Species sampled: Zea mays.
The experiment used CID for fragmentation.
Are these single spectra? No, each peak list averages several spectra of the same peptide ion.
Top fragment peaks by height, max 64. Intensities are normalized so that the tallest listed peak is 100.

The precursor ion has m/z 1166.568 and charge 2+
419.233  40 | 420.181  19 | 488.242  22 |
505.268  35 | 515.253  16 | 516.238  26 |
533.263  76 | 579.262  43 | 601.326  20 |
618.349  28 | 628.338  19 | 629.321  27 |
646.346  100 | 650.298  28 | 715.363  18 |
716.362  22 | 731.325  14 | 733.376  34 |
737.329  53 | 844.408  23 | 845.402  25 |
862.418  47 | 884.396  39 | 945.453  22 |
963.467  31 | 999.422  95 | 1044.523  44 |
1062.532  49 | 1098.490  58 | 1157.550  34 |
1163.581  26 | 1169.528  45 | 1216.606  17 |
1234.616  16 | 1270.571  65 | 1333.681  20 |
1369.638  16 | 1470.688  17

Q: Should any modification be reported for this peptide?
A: Yes, the following: carbamidomethylation on C18.

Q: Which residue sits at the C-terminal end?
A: Arginine (R).

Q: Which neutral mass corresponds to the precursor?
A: With 1.00728 as the proton mass, (m/z − 1.00728) × 2 = 2331.121 Da.

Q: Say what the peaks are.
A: 419.233 y3+ +PFR | 579.262 y4+ +C[Carbamidomethyl] | 650.298 y5+ +A | 737.329 y6+ +S | 884.396 y7+ +F | 999.422 y8+ +D | 1098.490 y9+ +V | 1169.528 y10+ +A | 1270.571 y11+ +T | 1369.638 y12+ +V | 1470.688 y13+ +T | 420.181 b4+ | 533.263 b5+ +I | 646.346 b6+ +L | 733.376 b7+ +S | 862.418 b8+ +E | 963.467 b9+ +T | 1062.532 b10+ +V | 1163.581 b11+ +T | 1234.616 b12+ +A | 1333.681 b13+ +V | 515.253 b5-H2O+ | 516.238 b5-NH3+ | 628.338 b6-H2O+ | 629.321 b6-NH3+ | 715.363 b7-H2O+ | 844.408 b8-H2O+ | 945.453 b9-H2O+ | 1044.523 b10-H2O+ | 1216.606 b12-H2O+ | 505.268 a5+ | 618.349 a6+ | 1157.550 precursor-H2O++ | 845.402 b8-H2O+ isotope

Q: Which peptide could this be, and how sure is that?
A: FGTNILSETVTAVDFSAC[Carbamidomethyl]PFR - 99%

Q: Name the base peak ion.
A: Identity of m/z 646.346: b6+ - the first 6 residues (FGTNIL), charge 1+.

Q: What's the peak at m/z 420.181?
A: The ion observed at m/z 420.181 is b4+. It represents the first 4 residues (FGTN), charge 1+.

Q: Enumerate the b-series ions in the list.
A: b4, b5, b6, b7, b8, b9, b10, b11, b12 and b13.